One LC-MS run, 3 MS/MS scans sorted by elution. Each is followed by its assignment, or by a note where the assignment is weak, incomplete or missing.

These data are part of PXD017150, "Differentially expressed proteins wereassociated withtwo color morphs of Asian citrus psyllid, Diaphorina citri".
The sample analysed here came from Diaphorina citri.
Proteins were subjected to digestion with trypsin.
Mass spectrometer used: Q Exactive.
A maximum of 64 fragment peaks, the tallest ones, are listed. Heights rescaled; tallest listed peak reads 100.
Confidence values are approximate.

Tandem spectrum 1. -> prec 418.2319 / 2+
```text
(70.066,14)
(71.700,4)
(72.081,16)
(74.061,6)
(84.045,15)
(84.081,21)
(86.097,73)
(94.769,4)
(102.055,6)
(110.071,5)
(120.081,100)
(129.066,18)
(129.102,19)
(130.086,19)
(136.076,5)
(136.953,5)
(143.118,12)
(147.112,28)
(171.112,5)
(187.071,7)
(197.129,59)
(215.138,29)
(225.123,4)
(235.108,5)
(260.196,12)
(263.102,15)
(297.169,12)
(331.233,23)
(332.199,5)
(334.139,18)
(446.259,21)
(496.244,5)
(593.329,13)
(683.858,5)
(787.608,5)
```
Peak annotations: y1 (147.112), y2 (260.196), y3 (331.233), y4 (446.259), y5 (593.329), y5^2+ (297.169), y1-H2O (129.102), y1-NH3 (130.086), b2-H2O (225.123), a1 (102.055), a2 (215.138), int. DA (187.071), int. FD-CO (235.108), int. FD (263.102), int. FDA (334.139), imm E-H2O (84.045), imm K-NH3 (84.081), imm L/I (86.097), imm F (120.081)
Peptide matches: {"EIFDALK": 0.90}

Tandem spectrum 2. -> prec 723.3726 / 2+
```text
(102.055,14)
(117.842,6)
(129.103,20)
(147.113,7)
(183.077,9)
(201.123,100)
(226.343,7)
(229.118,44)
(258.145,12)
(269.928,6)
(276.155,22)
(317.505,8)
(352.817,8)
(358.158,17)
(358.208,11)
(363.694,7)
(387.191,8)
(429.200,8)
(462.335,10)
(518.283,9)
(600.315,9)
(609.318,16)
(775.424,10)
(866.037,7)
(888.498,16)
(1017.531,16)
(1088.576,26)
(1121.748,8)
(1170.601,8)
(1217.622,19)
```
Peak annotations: y1 (147.113), y9 (1088.576), y10 (1217.622), y10^2+ (609.318), b2 (229.118), b3 (358.158), y1-H2O (129.103), y10-H2O^2+ (600.315), a2 (201.123), imm E (102.055)
Peptide matches: {"DIESMKITAYFK": 0.60, "something else": 0.40}

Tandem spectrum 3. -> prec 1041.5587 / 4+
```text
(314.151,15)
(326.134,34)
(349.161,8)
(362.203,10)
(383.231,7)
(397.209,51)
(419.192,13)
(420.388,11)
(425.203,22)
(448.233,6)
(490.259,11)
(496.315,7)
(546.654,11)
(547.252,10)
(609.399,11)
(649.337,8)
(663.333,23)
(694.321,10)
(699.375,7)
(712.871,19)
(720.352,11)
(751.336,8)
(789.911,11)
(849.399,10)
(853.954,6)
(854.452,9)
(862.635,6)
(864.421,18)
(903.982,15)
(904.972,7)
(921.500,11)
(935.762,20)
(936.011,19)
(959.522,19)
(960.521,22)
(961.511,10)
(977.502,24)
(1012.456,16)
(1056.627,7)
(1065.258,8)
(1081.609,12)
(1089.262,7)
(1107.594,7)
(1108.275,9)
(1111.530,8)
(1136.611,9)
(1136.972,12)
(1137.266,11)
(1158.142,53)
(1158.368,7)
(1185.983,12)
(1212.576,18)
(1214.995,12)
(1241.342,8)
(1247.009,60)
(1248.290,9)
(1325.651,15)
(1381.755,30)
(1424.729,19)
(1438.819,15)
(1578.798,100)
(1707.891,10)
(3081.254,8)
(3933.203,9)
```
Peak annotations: y3 (362.203), y5 (490.259), y7 (720.352), y8 (849.399), y9 (1012.456), y10 (1111.530), y11 (1212.576), y12 (1325.651), y12^2+ (663.333), y13 (1424.729), y13^2+ (712.871), y15 (1578.798), y15^2+ (789.911), y16^2+ (853.954), y22^2+ (1158.142), y26^2+ (1381.755), y26^3+ (921.500), y32^3+ (1107.594), y33^3+ (1136.611), y36^3+ (1247.009), b3 (326.134), b4 (425.203), y10-H2O^2+ (547.252), a4 (397.209), int. PNH (349.161), int. PTLA (383.231), int. PSFS (419.192), int. PNHV (448.233), int. PTLAI (496.315), int. PTLAIL (609.399), y16^2+ 13C (854.452)
Peptide matches: {"(pyro)-QVDVPSFSGAFGILPNHVPTLAILKPGVITVYETEGASQK": 0.90}